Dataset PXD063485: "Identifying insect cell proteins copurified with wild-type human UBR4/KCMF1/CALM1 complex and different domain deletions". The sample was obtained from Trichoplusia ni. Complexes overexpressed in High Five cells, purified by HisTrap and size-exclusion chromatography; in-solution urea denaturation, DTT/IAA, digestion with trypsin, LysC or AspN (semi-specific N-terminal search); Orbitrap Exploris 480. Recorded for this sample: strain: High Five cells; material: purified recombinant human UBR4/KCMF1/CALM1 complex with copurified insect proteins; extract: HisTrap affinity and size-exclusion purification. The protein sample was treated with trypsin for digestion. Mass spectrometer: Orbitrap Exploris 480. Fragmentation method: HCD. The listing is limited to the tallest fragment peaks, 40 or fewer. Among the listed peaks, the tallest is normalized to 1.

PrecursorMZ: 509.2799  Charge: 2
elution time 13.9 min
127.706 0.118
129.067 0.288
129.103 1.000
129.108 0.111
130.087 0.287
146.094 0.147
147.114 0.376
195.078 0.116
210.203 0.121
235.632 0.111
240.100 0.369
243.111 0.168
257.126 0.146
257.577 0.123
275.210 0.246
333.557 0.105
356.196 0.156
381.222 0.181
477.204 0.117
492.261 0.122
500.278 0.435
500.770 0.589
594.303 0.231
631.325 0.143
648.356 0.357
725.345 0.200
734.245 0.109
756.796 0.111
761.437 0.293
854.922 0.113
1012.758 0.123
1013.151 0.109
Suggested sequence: QQLNQMKK
ID confidence: probable, 95%
Next best: none close
Modified residues: none; Elemental formula: C42H76N14O13S; Bonds covered: 4 of 7; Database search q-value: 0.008; From protein: Protein enabled (LOC113505047, A0A7E5WRE6); Location: 527-534; Protein's organism: Trichoplusia ni; Neutral mass: 1016.545 Da
What each peak is: 129.103 y1-H2O+, 130.087 y1-NH3+, 147.114 y1+, 240.100 b2-NH3+, 243.111 int. NQ, 257.126 b2+, 275.210 y2+, 356.196 int. QLN, 381.222 y6++, 500.278 precursor-H2O++, 500.770 precursor-NH3++, 594.303 b5-H2O+, 631.325 y5-NH3+, 648.356 y5+, 725.345 b6-H2O+, 761.437 y6+